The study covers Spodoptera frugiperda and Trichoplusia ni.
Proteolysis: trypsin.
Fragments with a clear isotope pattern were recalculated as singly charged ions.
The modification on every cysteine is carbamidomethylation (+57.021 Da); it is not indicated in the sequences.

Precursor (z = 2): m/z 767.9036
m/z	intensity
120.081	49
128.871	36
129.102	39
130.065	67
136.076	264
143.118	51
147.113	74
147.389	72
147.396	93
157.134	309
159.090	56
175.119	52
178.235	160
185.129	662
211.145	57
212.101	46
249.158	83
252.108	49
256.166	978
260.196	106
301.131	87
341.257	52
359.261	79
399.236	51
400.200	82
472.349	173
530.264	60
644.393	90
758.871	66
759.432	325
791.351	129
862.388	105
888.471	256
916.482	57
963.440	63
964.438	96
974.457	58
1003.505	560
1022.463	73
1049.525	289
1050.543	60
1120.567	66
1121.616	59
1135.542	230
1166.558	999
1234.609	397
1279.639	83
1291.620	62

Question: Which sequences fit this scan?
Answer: LAALYDEN(deam)GDIVIK - confident

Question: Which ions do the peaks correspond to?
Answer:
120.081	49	?
128.871	36	?
129.102	39	y1-H2O
130.065	67	?
136.076	264	imm Y
143.118	51	?
147.113	74	y1
147.389	72	?
147.396	93	?
157.134	309	a2
159.090	56	?
175.119	52	?
178.235	160	?
185.129	662	b2
211.145	57	?
212.101	46	?
249.158	83	?
252.108	49	?
256.166	978	b3
260.196	106	y2
301.131	87	?
341.257	52	y3-H2O
359.261	79	y3
399.236	51	?
400.200	82	?
472.349	173	y4
530.264	60	?
644.393	90	y6
758.871	66	?
759.432	325	?
791.351	129	?
862.388	105	?
888.471	256	y8
916.482	57	?
963.440	63	?
964.438	96	?
974.457	58	?
1003.505	560	?
1022.463	73	?
1049.525	289	?
1050.543	60	?
1120.567	66	?
1121.616	59	?
1135.542	230	?
1166.558	999	y10
1234.609	397	?
1279.639	83	y11
1291.620	62	?

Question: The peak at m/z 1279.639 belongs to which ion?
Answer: That's y11 at m/z 1279.639, in other words the last 11 residues (LYDENGDIVIK), charge 1+.

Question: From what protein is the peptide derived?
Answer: SFRICE_009718 (SFRICE_009718, A0A2H1VLI5, Spodoptera frugiperda), residues 1595 to 1608 (shared; other genes: 2).

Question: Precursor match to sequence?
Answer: The calculated m/z comes out at 767.9036, for an error of 0.0 ppm.

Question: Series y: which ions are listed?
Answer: y1, y2, y3, y4, y6, y8, y10 and y11.